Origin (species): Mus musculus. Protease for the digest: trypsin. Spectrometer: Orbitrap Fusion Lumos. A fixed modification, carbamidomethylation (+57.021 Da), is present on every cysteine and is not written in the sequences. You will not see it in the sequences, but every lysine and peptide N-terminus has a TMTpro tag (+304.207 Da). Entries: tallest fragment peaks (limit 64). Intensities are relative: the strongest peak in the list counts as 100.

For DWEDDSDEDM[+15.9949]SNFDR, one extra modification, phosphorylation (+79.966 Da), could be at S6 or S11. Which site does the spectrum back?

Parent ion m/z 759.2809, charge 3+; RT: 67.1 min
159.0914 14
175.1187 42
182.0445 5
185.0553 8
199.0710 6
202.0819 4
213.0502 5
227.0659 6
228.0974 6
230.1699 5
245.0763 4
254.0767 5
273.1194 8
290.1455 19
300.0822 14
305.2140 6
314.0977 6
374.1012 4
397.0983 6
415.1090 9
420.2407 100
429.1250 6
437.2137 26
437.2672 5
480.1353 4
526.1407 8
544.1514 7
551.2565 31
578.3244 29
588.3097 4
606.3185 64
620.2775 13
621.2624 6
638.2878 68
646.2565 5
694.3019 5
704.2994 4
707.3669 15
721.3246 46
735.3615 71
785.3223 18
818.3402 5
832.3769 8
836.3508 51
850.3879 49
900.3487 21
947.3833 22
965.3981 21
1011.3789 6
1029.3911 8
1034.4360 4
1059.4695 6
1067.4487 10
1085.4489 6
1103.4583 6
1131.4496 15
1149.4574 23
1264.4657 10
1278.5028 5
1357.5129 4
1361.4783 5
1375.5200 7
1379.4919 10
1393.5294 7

Modified at S6: DWEDDS[+79.9663]DEDM[+15.9949]SNFDR. On the basis of y5 at 638.2878, y6 at 785.3223 and y7 at 900.3487, the site that fits is S6, not S11.

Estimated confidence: 99%
Marked peaks: 175.1187 [y1 +R], 290.1455 [y2 +D], 437.2137 [y3 +F], 551.2565 [y4 +N], 638.2878 [y5 +S], 785.3223 [y6 +M[+15.9949]], 900.3487 [y7 +D], 1029.3911 [y8 +E], 420.2407 [b1 +D], 606.3185 [b2 +W], 735.3615 [b3 +E], 850.3879 [b4 +D], 273.1194 [y2-NH3], 620.2775 [y5-H2O], 621.2624 [y5-NH3], 721.3246 [y6-CH4SO], 836.3508 [y7-CH4SO], 965.3981 [y8-CH4SO], 1011.3789 [y8-H2O], 588.3097 [b2-H2O], 832.3769 [b4-H2O], 1034.4360 [b6-H3PO4], 1149.4574 [b7-H3PO4], 1278.5028 [b8-H3PO4], 1393.5294 [b9-H3PO4], 578.3244 [a2], 707.3669 [a3], 202.0819 [int. SN], 227.0659 [int. ED-H2O], 245.0763 [int. ED], 159.0914 [imm. W], 305.2140 [tag ion]